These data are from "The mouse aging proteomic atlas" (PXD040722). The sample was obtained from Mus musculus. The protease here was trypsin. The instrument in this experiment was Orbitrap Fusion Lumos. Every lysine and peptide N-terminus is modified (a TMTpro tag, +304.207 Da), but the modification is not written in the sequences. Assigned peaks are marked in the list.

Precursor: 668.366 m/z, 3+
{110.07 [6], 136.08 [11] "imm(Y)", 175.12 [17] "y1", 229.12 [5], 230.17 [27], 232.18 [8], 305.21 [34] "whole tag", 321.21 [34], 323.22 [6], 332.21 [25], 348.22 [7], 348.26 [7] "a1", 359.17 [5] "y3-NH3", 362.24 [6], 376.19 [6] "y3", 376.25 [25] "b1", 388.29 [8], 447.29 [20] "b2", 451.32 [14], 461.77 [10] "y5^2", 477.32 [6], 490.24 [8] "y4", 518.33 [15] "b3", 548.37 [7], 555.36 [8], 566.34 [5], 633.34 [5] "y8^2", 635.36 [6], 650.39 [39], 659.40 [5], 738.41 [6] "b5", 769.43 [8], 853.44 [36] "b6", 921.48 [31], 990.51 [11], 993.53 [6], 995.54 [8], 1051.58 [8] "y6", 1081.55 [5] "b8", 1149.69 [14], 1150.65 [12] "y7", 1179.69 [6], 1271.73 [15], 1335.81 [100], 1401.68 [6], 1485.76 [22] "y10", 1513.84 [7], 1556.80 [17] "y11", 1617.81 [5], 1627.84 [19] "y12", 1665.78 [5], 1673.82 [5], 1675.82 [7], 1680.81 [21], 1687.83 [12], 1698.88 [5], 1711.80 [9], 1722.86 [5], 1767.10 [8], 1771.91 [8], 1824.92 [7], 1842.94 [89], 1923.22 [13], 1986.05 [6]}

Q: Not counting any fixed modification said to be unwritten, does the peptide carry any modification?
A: Modifications to report: none.

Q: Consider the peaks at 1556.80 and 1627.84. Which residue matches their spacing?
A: gap=71.04; residue=alanine (A); residue mass=71.04

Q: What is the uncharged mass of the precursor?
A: With 1.00728 as the proton mass, (m/z − 1.00728) × 3 = 2002.076 Da.

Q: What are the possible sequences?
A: AAAGYDVEKNNSR
Chance of being right: 0.99

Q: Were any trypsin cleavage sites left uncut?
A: Missed cleavages: 1; C-terminal to K9.

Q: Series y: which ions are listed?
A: y1, y3, y4, y5, y6, y7, y8, y10, y11 and y12.

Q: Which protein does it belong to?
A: Histone H1.2 (H1-2, P15864), residues 67 to 79; number of other genes with the same peptide: 5.